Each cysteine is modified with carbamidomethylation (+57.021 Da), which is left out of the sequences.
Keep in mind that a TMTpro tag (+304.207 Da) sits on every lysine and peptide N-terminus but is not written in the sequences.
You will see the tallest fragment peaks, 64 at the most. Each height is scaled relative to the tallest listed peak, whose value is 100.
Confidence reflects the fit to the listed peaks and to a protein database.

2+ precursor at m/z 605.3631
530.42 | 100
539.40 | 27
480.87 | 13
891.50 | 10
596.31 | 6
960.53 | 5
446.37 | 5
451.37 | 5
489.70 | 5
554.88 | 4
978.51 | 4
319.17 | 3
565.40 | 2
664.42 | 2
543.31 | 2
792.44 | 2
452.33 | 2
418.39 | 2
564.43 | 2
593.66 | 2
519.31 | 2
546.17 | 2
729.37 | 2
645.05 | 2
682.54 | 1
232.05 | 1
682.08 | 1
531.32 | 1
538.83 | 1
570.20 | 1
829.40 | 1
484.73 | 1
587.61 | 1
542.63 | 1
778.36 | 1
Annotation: 319.17 -> y3, 565.40 -> b2, 596.31 -> parent-H2O²⁺, 664.42 -> b3, 891.50 -> b6, 960.53 -> b7-H2O, 978.51 -> b7
Rank 1: IFVGGLSVN [99%]
Modifications: only the fixed ones
Chemical formula: C50[13C]7H93N11[15N]2O15
Calculated monoisotopic mass: 1208.7090 Da
Share of listed intensity explained: 15%
Backbone bonds with an ion: 4 of 8
From protein: RNA-binding protein Musashi homolog 1 (Msi1, Q61474)
Taxon: Mus musculus
Observed mass: 1208.712 Da
Termini: one end was not made by the enzyme
Order taken from the database: I1-F2, G4-L6, V8-N9

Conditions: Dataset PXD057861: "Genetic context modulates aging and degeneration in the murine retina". The sample originates from Mus musculus. Sample conditions: material: retina; mixed conditions: nine mouse strains at 4, 12 and 18 months, both sexes, plus pooled carrier channel. The peptides result from digestion with trypsin. For these measurements the instrument was Orbitrap Eclipse and fragmentation was done by CID. Low-resolution MS/MS; allow 0.5 m/z on fragment masses.